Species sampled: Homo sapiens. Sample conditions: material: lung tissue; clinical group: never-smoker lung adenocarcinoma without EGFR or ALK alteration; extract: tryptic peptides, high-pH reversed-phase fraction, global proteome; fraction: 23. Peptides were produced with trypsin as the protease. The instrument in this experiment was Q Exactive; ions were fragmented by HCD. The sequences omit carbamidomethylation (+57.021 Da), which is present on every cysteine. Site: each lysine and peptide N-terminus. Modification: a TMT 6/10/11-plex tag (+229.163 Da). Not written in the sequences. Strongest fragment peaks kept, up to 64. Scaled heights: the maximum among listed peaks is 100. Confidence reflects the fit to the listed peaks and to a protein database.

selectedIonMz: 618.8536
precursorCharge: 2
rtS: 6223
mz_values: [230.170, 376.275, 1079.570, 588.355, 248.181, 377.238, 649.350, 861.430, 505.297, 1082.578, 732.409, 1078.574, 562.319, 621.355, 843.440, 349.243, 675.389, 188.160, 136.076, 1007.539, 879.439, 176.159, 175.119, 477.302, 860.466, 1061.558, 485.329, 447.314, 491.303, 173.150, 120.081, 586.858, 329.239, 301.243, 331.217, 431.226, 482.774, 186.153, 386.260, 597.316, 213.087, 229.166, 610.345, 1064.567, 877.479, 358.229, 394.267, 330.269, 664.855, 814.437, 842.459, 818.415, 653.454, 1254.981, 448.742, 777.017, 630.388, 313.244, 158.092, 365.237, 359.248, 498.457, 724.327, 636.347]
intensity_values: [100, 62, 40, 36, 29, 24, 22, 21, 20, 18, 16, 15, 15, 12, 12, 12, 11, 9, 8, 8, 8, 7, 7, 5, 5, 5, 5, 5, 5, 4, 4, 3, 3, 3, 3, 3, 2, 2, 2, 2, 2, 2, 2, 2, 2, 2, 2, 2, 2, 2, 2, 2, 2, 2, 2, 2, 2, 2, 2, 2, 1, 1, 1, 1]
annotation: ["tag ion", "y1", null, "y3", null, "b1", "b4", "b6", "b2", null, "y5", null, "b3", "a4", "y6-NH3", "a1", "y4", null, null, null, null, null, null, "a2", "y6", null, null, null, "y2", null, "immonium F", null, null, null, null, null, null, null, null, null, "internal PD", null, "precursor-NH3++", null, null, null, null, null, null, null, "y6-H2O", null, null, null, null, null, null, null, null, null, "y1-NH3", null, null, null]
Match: FQGSPDK
Est. probability: 99%
Molecular formula: C50[13C]8H91N11[15N]2O16 | Calculated monoisotopic mass: 1235.6916 Da | Protein: Protein unc-13 homolog B (UNC13B, O14795) | Species: Homo sapiens | Neutral mass: 1235.693 Da | Residues the ladder does not order: none